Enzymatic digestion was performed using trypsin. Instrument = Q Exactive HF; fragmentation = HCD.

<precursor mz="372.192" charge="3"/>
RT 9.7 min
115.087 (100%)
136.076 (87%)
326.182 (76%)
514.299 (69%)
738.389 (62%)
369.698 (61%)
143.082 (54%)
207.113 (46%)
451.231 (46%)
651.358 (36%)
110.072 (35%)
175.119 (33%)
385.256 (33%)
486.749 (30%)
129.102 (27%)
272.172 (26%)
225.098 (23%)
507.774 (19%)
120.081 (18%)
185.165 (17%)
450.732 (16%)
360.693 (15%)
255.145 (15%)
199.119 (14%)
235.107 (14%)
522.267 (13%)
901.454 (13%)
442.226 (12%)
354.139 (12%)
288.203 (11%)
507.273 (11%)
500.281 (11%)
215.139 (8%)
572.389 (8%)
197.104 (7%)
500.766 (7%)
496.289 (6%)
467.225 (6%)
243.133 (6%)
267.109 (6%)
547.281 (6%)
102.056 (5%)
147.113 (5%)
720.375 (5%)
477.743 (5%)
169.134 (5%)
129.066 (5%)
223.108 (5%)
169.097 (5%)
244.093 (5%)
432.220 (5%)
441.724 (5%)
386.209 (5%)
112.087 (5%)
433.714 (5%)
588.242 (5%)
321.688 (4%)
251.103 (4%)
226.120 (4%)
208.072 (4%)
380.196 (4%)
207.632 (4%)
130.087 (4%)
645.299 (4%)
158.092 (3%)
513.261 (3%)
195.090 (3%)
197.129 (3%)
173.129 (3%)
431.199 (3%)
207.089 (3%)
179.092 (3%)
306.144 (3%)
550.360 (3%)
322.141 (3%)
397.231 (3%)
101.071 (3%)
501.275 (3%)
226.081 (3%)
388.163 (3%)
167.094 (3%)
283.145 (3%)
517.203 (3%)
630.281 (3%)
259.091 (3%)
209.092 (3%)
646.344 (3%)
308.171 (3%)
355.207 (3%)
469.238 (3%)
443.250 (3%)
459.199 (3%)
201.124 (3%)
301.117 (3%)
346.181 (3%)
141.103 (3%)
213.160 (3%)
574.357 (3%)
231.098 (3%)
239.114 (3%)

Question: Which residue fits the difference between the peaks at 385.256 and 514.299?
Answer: gap=129.043; residue=glutamate (E); residue mass=129.043

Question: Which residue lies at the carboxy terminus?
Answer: R, that is, arginine.

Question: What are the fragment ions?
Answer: y(1) +R (175.119), y(2) +P (272.172), y(3) +L (385.256), y(4) +E (514.299), y(5) +H (651.358), y(5)(2+) (326.182), y(6) +S (738.389), y(6)(2+) (369.698), y(7) +Y (901.454), y(7)(2+) (451.231), y(8)(2+) +A (486.749), y(9)(2+) +A (522.267), b(2) +AA (143.082), y(1)-NH3 (158.092), y(2)-NH3 (255.145), y(4)-H2O (496.289), y(6)-H2O (720.375), y(6)-H2O(2+) (360.693), y(7)-H2O(2+) (442.226), y(8)-H2O(2+) (477.743), y(9)-H2O(2+) (513.261), a(2) (115.087), internal SH-CO (197.104), internal SH-H2O (207.089), internal AY-CO (207.113), internal EL-CO (215.139), internal YS-CO (223.108), internal SH (225.098), internal AY (235.107), internal HE-CO (239.114), internal EL (243.133), internal YS (251.103), internal HE (267.109), internal AAY (306.144), internal AYS (322.141), internal SHE (354.139), internal HEL (380.196), internal YSH (388.163), internal AYSH (459.199), internal SHEL (467.225), internal YSHE (517.203), imm(E) (102.056), imm(H) (110.072), imm(R-NH3) (112.087), imm(Y) (136.076)

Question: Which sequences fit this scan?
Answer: {"AAAYSHELPR": "high"}

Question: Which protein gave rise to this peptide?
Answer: Large ribosomal subunit protein uL18 (RPL5, P26321), residues 76 to 85.